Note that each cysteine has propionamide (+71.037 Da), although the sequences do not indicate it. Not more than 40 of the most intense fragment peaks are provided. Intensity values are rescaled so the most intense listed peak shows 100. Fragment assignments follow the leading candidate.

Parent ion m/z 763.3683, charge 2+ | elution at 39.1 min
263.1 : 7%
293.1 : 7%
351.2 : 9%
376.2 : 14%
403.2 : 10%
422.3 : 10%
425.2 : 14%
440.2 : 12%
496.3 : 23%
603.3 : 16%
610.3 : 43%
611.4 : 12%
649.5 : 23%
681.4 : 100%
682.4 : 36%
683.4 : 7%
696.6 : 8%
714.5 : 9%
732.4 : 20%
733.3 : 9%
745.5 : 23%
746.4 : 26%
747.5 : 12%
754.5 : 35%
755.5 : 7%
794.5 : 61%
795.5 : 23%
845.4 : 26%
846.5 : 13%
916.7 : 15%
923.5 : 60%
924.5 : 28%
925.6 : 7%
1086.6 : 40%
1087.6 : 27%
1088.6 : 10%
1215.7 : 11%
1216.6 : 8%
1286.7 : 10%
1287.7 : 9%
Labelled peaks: 425.2 is y3 +YSR; 496.3 is y4 +A; 610.3 is y5 +N; 681.4 is y6 +A; 794.5 is y7 +I; 923.5 is y8 +E; 1086.6 is y9 +Y; 1215.7 is y10 +E; 1286.7 is y11 +A; 440.2 is b4; 603.3 is b5 +Y; 732.4 is b6 +E; 845.4 is b7 +I; 293.1 is b3-H2O; 422.3 is b4-H2O; 754.5 is p-H2O(2+); 611.4 is y5 M+1; 682.4 is y6 M+1; 733.3 is b6 M+1; 795.5 is y7 M+1; 846.5 is b7 M+1; 924.5 is y8 M+1; 1087.6 is y9 M+1; 1216.6 is y10 M+1; 1287.7 is y11 M+1
Likeliest peptide: (pyro)-QKAEYEIANAYSR
Chance of being right: 0.99
Formula: C67H100N18O23
Monoisotopic mass: 1524.7209 Da
Intensity explained: 78%
Observed mass: 1524.722 Da
Stretches of unproven order: Q1-K2, Y11-R13

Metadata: Sample details: run type: fraction series; organism: Methanosaeta and Candidatus Velamenicoccus archaeovorus (enrichment culture); material: cells; medium: methanogenic medium with limonene as carbon source; extract: 10 000 S pellet (10kS cells); fraction: gel slice 04. Proteins were cut into peptides with trypsin. The spectra come from LTQ Orbitrap Velos, and fragmentation was by CID. The fragment scans are low resolution (about ±0.5 m/z).